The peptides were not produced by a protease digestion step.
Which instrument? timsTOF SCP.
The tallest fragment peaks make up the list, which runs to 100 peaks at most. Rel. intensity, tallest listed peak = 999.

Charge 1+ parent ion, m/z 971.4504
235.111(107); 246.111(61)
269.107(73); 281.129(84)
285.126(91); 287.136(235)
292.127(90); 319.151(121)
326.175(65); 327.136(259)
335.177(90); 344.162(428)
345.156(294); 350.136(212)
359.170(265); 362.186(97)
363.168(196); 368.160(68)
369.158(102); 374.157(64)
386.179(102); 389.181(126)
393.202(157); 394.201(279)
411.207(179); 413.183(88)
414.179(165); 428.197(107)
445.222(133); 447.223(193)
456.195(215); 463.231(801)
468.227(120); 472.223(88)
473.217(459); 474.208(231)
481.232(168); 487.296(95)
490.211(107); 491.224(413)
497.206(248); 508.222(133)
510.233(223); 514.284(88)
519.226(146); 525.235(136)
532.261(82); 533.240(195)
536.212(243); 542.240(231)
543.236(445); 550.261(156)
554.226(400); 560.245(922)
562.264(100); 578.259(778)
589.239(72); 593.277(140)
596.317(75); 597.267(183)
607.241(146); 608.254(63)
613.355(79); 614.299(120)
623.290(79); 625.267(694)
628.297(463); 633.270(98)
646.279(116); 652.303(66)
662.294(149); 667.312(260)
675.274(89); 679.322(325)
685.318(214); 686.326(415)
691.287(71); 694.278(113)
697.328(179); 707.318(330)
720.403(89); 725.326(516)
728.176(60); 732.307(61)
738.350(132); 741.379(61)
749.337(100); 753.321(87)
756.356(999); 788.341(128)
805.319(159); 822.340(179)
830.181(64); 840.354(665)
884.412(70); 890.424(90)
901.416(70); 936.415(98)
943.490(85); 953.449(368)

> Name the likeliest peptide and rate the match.
SQAGFSFDL (very likely, 95%)

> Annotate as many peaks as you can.
  235.11 internal FS
  287.14 b(3)
  292.13 internal GFS
  327.14 b(4)-NH3
  344.16 b(4)
  350.14 internal SFD
  363.17 internal AGFS
  394.20 y(3)
  463.23 a(5)
  473.22 b(5)-H2O
  474.21 b(5)-NH3
  481.23 y(4)
  491.22 b(5)
  497.21 internal FSFD
  550.26 a(6)
  560.25 b(6)-H2O
  578.26 b(6)
  628.30 y(5)
  667.31 y(6)-H2O
  685.32 y(6)
  697.33 a(7)
  707.32 b(7)-H2O
  725.33 b(7)
  738.35 y(7)-H2O
  756.36 y(7)
  822.34 b(8)-H2O
  840.35 b(8)
  884.41 y(8)
  953.45 p-H2O